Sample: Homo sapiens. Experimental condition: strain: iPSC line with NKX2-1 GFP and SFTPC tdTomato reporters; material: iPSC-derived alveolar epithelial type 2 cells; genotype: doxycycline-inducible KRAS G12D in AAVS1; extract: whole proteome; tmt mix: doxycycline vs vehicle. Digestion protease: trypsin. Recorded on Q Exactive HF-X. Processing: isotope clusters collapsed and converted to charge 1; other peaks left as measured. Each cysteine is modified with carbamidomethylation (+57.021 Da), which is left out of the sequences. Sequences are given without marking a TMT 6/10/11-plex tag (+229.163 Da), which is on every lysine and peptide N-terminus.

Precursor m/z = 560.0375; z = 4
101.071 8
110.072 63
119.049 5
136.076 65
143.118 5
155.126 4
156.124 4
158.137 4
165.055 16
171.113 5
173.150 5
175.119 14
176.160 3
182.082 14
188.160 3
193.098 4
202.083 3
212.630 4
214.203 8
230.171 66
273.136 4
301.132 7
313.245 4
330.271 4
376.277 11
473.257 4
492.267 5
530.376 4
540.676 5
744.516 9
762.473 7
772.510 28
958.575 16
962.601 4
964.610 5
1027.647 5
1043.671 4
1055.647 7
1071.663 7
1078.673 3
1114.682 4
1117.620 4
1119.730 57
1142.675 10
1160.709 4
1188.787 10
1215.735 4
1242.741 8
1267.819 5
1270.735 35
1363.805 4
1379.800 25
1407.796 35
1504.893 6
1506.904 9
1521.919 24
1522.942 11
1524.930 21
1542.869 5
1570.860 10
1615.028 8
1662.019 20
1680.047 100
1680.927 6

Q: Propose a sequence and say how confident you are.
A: GQKPWSQHYHQGYY (0.99)

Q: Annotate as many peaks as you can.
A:
101.071,imm Q
110.072,imm H
136.076,imm Y
182.082,y1
230.171,intact tag
744.516,a3
772.510,b3
1027.647,a5
1055.647,b5
1114.682,a6
1142.675,b6
1242.741,a7
1270.735,b7
1379.800,a8
1407.796,b8
1542.869,a9
1570.860,b9

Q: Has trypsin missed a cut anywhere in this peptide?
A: Zero.

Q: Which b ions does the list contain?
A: b3, b5, b6, b7, b8 and b9.

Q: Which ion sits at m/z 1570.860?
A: m/z 1570.860: b9, the first 9 residues (GQKPWSQHY), charge 1+.